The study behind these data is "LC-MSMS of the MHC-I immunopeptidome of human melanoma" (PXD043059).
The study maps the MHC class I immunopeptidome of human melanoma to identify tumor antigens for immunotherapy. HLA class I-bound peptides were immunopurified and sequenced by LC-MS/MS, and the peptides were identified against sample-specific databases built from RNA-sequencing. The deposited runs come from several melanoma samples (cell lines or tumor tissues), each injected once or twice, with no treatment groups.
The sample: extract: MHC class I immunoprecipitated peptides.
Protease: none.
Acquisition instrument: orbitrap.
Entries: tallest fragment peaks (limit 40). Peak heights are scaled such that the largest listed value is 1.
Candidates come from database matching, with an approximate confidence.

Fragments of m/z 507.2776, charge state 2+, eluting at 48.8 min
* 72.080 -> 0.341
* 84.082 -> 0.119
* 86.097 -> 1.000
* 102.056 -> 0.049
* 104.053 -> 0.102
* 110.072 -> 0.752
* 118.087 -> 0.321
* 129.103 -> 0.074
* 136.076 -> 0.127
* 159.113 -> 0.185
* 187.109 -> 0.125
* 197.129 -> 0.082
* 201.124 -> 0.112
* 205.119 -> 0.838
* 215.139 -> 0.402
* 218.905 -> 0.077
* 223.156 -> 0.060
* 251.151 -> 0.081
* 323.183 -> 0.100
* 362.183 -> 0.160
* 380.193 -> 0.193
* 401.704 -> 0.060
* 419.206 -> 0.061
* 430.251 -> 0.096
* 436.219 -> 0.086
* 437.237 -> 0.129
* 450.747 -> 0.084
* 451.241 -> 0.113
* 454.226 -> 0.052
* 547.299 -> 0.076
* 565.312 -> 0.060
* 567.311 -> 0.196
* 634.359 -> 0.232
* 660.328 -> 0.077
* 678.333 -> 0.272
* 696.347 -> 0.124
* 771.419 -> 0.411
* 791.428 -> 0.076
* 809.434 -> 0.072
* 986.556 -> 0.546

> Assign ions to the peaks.
72.080 imm. V, 84.082 imm. K-17, 86.097 imm. L/I, 102.056 a1, 104.053 imm. M, 110.072 imm. H, 118.087 y1, 187.109 y2-18, 201.124 internal-IS, 205.119 y2, 215.139 a2, 223.156 internal-LH-28, 251.151 internal-LH, 323.183 internal-HGK, 362.183 b3-18, 380.193 b3, 419.206 b4-18, 430.251 internal-GKMI, 454.226 internal-HGKM, 547.299 b5-18, 565.312 b5, 634.359 y6, 696.347 b6, 771.419 y7, 791.428 b7-18, 809.434 b7

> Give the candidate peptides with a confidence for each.
ELHGKMISV, probability 99%

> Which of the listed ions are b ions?
b3, b5, b6 and b7.

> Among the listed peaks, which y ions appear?
y1, y2, y6 and y7.